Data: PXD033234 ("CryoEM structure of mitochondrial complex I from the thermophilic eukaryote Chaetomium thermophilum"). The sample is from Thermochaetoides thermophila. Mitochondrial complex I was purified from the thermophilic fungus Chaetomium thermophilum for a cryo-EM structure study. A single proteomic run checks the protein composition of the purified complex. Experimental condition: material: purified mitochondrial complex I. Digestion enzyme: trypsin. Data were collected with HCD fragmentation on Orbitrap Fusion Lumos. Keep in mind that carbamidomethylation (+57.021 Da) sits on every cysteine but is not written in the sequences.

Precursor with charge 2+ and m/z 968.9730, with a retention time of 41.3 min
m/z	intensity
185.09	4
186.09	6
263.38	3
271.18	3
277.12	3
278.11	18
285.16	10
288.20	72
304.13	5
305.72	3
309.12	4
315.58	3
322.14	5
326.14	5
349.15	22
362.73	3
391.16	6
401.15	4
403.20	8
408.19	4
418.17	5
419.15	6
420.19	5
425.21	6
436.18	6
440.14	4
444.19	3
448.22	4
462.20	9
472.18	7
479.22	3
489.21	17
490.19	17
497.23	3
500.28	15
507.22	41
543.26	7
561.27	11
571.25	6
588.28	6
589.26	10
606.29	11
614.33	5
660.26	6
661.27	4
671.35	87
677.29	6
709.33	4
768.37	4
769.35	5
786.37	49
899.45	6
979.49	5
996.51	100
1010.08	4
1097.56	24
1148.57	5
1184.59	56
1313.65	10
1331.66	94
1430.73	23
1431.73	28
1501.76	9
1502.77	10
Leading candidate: SAYNAVFSTPIN[Deamidated]GNPDLR (99%)
Theoretical neutral mass: 1935.9327 Da
Mass error: -0.6 ppm
Share of listed intensity explained: 86%
Bonds covered: 13 of 17
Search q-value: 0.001
Organism: Chaetomium thermophilum
Neutral mass: 1935.931 Da
Order taken from the database: S1-Y3, P15-D16, L17-R18
Fragment matches: internal NA 186.09; y2-NH3 271.18; internal YN 278.11; internal NAV 285.16; y2 288.20; b3-H2O 304.13; b3 322.14; internal AYN 349.15; a4 408.19; b4-H2O 418.17; b4-NH3 419.15; internal AYNA 420.19; b4 436.18; internal YNAV 448.22; a5 479.22; b5-H2O 489.21; b5-NH3 490.19; internal PIN[Deamidated]GN 497.23; y4 500.28; b5 507.22; b6-H2O 588.28; b6-NH3 589.26; b6 606.29; y5 614.33; y6 671.35; y7-H2O 768.37; y7 786.37; y8 899.45; y9-NH3 979.49; y9 996.51; y10 1097.56; y11 1184.59; y12-H2O 1313.65; y12 1331.66; y13 1430.73; y13 iso1 1431.73; y14 1501.76; y14 iso1 1502.77